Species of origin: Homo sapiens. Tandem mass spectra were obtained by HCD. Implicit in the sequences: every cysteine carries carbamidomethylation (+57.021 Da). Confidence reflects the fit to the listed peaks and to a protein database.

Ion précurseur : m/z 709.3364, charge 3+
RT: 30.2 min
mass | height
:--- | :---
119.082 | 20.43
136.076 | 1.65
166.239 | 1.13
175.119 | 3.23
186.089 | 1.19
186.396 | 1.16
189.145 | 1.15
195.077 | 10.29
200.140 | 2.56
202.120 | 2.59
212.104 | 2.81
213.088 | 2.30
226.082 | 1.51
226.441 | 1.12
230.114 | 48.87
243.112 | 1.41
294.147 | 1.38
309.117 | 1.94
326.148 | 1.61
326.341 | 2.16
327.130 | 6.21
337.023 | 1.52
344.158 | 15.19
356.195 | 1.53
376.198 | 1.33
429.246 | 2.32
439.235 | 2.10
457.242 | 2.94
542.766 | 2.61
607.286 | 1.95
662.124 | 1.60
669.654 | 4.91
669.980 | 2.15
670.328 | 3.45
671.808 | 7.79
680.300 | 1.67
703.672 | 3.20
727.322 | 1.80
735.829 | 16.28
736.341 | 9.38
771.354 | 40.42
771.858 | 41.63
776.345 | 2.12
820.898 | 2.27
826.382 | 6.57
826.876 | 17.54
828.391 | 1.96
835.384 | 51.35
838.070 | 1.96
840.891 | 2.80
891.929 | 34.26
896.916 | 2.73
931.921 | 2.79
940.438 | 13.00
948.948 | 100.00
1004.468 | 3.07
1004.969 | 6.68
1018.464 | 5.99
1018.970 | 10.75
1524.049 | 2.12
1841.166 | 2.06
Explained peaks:
175.12 y1 +R
670.33 y5
542.77 y8++ +ERE
607.29 y9++ +E
671.81 y10++ +E
771.35 y12++ +AQ
835.38 y13++ +Q
891.93 y14++ +L
948.95 y15++ +N
230.11 b2 +TQ
344.16 b3 +N
457.24 b4 +L
727.32 y11-NH3++
826.38 y13-H2O++
826.88 y13-NH3++
940.44 y15-NH3++
1004.47 y16-NH3++
212.10 b2-H2O
213.09 b2-NH3
326.15 b3-H2O
327.13 b3-NH3
439.24 b4-H2O
931.92 b15-H2O++
202.12 a2
429.25 a4
186.09 int. NA
356.20 int. QNL
136.08 immonium Y
771.86 y12++ M+1
1004.97 y16-NH3++ M+1
ID: TQNLQAQEEEREFYNAR
P(correct): 99%
Competing matches: -
Molecular formula: C89H136N28O33; Monoisotopic mass: 2124.9825 Da; Precursor neutral mass: 2124.987 Da; Order not fixed by the main ion series: T1-Q2, A6-Q7, E10-E12, F13-A16